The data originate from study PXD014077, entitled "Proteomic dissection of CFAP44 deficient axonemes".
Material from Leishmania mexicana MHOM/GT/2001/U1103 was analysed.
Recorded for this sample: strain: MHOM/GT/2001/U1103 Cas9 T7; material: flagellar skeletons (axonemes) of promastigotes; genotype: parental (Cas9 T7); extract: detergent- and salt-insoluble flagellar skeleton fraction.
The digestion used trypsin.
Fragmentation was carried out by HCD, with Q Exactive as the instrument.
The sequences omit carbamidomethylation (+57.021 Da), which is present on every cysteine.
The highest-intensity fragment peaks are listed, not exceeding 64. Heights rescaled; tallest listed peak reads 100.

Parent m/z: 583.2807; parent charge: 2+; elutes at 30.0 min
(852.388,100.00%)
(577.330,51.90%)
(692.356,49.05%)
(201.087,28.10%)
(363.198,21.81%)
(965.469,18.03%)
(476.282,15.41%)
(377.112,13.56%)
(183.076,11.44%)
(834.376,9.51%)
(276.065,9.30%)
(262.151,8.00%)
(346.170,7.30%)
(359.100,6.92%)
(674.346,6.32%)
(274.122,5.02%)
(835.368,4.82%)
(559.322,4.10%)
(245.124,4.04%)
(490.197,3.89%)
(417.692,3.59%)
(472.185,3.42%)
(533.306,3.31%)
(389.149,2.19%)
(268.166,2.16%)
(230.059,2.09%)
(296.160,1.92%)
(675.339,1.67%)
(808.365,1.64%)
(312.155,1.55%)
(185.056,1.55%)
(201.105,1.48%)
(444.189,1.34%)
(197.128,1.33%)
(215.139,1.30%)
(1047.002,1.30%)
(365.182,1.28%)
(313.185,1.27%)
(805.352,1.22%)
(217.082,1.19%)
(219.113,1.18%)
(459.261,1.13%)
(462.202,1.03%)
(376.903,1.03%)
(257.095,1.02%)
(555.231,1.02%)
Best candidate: EAICDTITSR, almost certain, 99%
Error: +2.0 ppm; Share of listed intensity explained: 92%; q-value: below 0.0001; Protein: Transmembrane protein (LMXM_27_0650, E9AYW6); Taxon: Leishmania mexicana; Order taken from the database: E1-A2, S9-R10
Ion assignments:
m/z 183.076: b2-H2O
m/z 197.128: internal TI-H2O
m/z 201.087: b2
m/z 215.139: internal TI
m/z 217.082: internal DT
m/z 245.124: y2-NH3
m/z 262.151: y2
m/z 274.122: internal IC
m/z 276.065: internal CD
m/z 296.160: b3-H2O
m/z 346.170: y3-NH3
m/z 359.100: internal CDT-H2O
m/z 363.198: y3
m/z 377.112: internal CDT
m/z 389.149: internal ICD
m/z 417.692: y7-H2O^2
m/z 476.282: y4
m/z 490.197: internal ICDT
m/z 559.322: y5-H2O
m/z 577.330: y5
m/z 674.346: y6-H2O
m/z 692.356: y6
m/z 834.376: y7-H2O
m/z 835.368: y7-NH3
m/z 852.388: y7
m/z 965.469: y8